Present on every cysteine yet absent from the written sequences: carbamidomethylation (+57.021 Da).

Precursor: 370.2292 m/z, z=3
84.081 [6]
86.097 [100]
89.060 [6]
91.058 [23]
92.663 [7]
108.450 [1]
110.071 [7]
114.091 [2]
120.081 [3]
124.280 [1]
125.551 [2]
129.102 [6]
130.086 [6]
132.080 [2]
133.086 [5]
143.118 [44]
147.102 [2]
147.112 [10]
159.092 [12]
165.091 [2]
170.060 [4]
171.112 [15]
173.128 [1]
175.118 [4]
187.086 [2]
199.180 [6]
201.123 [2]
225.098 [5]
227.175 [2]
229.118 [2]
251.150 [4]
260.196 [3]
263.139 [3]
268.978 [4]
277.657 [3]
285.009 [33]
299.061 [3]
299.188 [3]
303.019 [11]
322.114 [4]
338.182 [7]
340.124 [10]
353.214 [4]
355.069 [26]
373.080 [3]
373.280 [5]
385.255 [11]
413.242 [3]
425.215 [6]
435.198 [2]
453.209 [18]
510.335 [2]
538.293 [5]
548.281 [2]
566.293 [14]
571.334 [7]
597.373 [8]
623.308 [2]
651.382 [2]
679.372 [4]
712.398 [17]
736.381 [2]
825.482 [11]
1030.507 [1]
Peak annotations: 147.112 is y1 +K | 260.196 is y2 +I | 373.280 is y3 +L | 510.335 is y4 +H | 597.373 is y5 +S | 299.188 is y5++ | 712.398 is y6 +D | 825.482 is y7 +L | 413.242 is y7++ | 171.112 is b2 +LG | 129.102 is y1-H2O | 130.086 is y1-NH3 | 143.118 is a2 | 199.180 is int LL-CO | 201.123 is int LD-CO | 225.098 is int SH | 227.175 is int LL | 229.118 is int LD | 251.150 is int HL | 322.114 is int DSH-H2O | 338.182 is int SHL | 340.124 is int DSH | 453.209 is int LDSH | 84.081 is K-NH3 immonium | 86.097 is L/I immonium | 110.071 is H immonium
Plausible peptides:
#1 LGLLDSHLIK [99%]
Mods: none
Elemental formula: C51H89N13O14
Matched intensity: 57%
Cleavages seen: 8 of 9
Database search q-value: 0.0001
Protein's organism: Homo sapiens
Observed mass: 1107.666 Da
Termini: one end was not made by the enzyme
Order not fixed by the main ion series: L1-G2

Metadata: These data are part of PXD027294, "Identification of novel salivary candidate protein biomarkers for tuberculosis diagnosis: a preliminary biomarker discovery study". The sample comes from Homo sapiens. Recorded for this sample: material: saliva. Peptides were produced with trypsin as the protease. Setup: Q Exactive, HCD.